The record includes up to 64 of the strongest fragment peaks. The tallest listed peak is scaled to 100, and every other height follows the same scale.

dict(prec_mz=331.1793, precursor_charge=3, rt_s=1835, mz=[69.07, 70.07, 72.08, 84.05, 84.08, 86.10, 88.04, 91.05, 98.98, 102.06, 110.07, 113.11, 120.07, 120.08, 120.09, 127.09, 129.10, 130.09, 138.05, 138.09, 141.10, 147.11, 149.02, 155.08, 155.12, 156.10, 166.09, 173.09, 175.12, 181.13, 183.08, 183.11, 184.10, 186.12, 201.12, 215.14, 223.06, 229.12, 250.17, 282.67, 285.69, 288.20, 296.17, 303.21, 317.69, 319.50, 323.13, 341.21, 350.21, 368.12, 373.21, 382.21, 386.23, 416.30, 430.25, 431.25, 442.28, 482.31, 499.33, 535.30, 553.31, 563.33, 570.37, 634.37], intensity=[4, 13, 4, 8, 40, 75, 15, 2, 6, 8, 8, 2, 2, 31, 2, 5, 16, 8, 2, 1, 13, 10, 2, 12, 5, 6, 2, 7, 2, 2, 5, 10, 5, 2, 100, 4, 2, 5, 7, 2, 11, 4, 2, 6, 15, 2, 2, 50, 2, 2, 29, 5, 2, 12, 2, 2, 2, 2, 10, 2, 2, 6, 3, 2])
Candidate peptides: {"DLEAM[Oxidation]LRK": "confident"}
Chemical formula: C41H74N12O14S
Explained intensity: 61%
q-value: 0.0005
Protein match: ATP synthase subunit alpha (atpA, P55987)
Protein positions: 485-492
Protein's organism: Helicobacter pylori
Measured neutral mass: 990.516 Da
Stretches of unproven order: D1-L2
Fragment ions: 84.05 immonium E-H2O, 84.08 immonium K-NH3, 86.10 immonium L/I, 88.04 a1, 102.06 immonium E, 129.10 y1-H2O, 130.09 y1-NH3, 147.11 y1, 201.12 a2, 229.12 b2, 285.69 y5-CH4SO 2+, 303.21 y2, 317.69 y5 2+, 350.21 y6-CH4SO 2+, 373.21 y6-H2O 2+, 382.21 y6 2+, 416.30 y3, 499.33 y4-CH4SO, 563.33 y4, 570.37 y5-CH4SO, 634.37 y5

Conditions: Experimental condition: organism: Helicobacter pylori. The digest was prepared with trypsin.